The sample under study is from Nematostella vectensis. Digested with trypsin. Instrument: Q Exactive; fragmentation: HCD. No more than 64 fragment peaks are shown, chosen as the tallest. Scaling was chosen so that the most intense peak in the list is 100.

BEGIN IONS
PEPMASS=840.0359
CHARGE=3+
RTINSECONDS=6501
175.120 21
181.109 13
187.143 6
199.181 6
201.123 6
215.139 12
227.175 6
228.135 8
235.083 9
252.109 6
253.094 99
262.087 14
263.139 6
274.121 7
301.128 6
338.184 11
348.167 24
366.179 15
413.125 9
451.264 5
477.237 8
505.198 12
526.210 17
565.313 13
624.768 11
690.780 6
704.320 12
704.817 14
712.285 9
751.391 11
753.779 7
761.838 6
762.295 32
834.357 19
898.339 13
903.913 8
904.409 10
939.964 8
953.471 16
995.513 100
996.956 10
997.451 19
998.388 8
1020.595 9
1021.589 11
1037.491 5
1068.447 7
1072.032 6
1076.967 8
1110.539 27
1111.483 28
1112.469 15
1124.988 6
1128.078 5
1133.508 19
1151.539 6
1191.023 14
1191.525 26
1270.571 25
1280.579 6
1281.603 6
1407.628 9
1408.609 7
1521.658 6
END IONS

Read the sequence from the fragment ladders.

Precursor neutral mass is 2517.086 Da (m/z 840.0359, charge state 3+).

Start at 19.018 (water plus a proton) and follow the y series from the C-terminus:
y1 175.120: +156.102 = R
y2 338.184: +163.064 = Y
y3 451.264: +113.080 = L/I
y4 565.313: +114.049 = N
y5 751.391: +186.078 = W
y7 995.513: +244.122 = possibly F + P, or L/I + M
y8 1110.539: +115.026 = D
y9 1270.571: +160.032 = C(+57.02)
y10 1407.628: +137.057 = H
y11 1521.658: +114.030 = N
Last y -> MH+ (whole peptide): 996.44 = an unassigned stretch

b-ion series, N-terminus onward, starting at 1.007 (a proton):
b2 253.094: +252.087 = possibly D + H
b3 366.179: +113.085 = L/I
b4 526.210: +160.031 = C(+57.02)
b5 712.285: +186.075 = W

b 712.285 plus y 1521.658 differs from the neutral mass plus two protons by 285.16 = possibly E + R, or V + W

That gives <gap 252.087>LC[Carbamidomethyl]W<gap 285.16>NHC[Carbamidomethyl]D<gap 244.122>WNLYR; these steps do not settle the rest. I and L are not distinguished.

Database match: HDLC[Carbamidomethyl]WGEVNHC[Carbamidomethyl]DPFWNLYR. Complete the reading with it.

Gap 252.087 -> HD (252.086)
Gap 285.16 -> GEV (285.132)
Gap 244.122 -> PF (244.121)
Peptide mass: 2517.074 Da (calculated).

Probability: 99%
Fragment ions:
mz,ion
175.12,y1
228.14,int. NL
235.08,b2-H2O
252.11,int. NH
253.09,b2
274.12,int. LC[Carbamidomethyl]
301.13,int. WN
338.18,y2
348.17,b3-H2O
366.18,b3
413.13,int. HC[Carbamidomethyl]D
451.26,y3
526.21,b4
565.31,y4
624.77,b10++
704.32,y10++
704.82,y10++ 13C
712.29,b5
751.39,y5
753.78,b12-NH3++
762.30,b12++
834.36,parent-NH3+++
903.91,y14++
904.41,y14++ 13C
995.51,y7
996.96,y15++
997.45,y15++ 13C
1068.45,y16-NH3++
1076.97,y16++
1110.54,y8
1124.99,y17-NH3++
1133.51,y17++
1191.02,y18++
1191.53,y18++ 13C
1270.57,y9
1407.63,y10
1521.66,y11